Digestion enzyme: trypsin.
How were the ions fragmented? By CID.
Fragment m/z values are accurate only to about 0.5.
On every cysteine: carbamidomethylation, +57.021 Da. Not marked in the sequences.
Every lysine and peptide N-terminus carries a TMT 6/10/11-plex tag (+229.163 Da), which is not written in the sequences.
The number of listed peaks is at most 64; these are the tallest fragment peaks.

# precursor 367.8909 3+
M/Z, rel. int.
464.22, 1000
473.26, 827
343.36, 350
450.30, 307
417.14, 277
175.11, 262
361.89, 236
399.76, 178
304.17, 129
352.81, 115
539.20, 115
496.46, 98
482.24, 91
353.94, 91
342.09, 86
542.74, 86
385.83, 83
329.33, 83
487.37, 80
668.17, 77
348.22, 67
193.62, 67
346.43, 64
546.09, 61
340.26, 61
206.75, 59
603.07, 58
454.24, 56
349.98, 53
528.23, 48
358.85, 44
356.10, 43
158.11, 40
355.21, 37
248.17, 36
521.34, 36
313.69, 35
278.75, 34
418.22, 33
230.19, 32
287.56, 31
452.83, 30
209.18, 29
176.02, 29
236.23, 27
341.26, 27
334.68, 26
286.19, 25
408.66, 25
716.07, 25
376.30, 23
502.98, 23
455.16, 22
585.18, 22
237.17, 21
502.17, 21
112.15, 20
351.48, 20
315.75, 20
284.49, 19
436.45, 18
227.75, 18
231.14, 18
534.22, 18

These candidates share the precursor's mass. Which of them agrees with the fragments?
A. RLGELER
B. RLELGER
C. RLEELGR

Option A. Count of matched b and y ions: 14 for A, 10 for B and 8 for C.

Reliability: very high, 98%
Explained peaks: 175.11 -> y1 | 304.17 -> y2 | 343.36 -> b4++ | 361.89 -> prec-H2O+++ | 399.76 -> b5++ | 417.14 -> y3 | 418.22 -> y3 13C | 464.22 -> b6++ | 482.24 -> b2-NH3 | 539.20 -> b3-NH3 | 546.09 -> y4 | 603.07 -> y5